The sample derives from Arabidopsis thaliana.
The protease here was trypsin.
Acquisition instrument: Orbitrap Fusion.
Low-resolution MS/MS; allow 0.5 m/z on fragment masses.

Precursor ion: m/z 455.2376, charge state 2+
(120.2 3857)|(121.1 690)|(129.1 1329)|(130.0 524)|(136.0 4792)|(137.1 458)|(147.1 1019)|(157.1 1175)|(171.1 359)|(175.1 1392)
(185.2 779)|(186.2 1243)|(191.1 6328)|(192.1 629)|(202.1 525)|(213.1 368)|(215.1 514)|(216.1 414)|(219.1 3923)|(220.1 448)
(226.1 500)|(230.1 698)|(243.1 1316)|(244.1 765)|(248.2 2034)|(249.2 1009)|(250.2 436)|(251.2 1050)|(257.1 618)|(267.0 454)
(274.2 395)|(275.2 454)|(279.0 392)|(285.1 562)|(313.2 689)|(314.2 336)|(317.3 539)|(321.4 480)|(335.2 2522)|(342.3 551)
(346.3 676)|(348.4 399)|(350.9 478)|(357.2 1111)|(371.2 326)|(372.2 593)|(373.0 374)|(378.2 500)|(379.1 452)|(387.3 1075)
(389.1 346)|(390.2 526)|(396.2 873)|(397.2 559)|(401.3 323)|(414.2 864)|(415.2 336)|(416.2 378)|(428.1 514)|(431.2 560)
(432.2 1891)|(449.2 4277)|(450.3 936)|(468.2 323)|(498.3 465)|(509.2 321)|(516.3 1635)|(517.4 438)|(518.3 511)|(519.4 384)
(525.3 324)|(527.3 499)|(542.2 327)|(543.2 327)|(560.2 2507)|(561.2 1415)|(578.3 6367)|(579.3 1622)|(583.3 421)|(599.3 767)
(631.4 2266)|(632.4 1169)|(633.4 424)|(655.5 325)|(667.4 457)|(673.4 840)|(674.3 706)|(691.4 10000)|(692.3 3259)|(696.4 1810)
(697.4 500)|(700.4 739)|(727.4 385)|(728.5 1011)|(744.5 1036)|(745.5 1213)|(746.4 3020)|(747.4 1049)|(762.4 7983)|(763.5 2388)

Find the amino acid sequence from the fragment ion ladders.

Precursor neutral mass is 908.461 Da (m/z 455.2376, charge state 2+).

y ladder from the C-terminus, baseline water + proton = 19.018:
y1 147.1: +128.1 = K/Q
y2 248.2: +101.1 = T
y3 335.2: +87.0 = S
y4 449.2: +114.0 = N
y5 578.3: +129.1 = E
y6 691.4: +113.1 = L/I
y7 762.4: +71.0 = A
Gap from the last y ion to MH+: 147.1 = F

Peptide matched to the spectrum: FAIENSTK, computed mass 908.460 Da. The ladders do not distinguish L from I or K from Q.

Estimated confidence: near certain
Assignments:
  147.1 y1
  248.2 y2
  335.2 y3
  449.2 y4
  578.3 y5
  691.4 y6
  762.4 y7
  219.1 b2
  129.1 y1-H2O
  432.2 y4-NH3
  560.2 y5-H2O
  746.4 b7-NH3
  191.1 a2
  450.3 y4 13C
  579.3 y5 13C
  692.3 y6 13C
  747.4 b7-NH3 13C
  763.5 y7 13C